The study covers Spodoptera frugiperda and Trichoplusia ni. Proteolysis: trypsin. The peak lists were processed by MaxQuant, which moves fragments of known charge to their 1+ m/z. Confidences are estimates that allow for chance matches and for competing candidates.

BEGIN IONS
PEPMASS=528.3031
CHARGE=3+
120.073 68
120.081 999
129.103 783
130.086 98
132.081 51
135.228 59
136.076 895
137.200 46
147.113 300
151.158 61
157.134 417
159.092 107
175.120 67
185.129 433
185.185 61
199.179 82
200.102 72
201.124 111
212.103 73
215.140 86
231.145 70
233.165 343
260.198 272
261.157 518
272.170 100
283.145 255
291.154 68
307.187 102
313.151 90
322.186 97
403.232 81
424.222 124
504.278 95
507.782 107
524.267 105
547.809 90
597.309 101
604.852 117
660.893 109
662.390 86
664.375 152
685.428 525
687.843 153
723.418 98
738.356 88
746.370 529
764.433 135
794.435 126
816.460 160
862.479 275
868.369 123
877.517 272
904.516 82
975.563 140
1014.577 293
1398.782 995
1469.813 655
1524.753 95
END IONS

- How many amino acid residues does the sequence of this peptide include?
  The peptide is 14 residues long.

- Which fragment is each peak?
  129.103,y1-H2O
130.086,y1-NH3
136.076,immonium Y
147.113,y1
157.134,a2
185.129,b2
261.157,y2
322.186,internal LAH
424.222,y3
664.375,y11 2+
764.433,y6
877.517,y7
1014.577,y8
1398.782,y12
1469.813,y13

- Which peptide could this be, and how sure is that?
  1. LAAELAHLQVIYNK, firm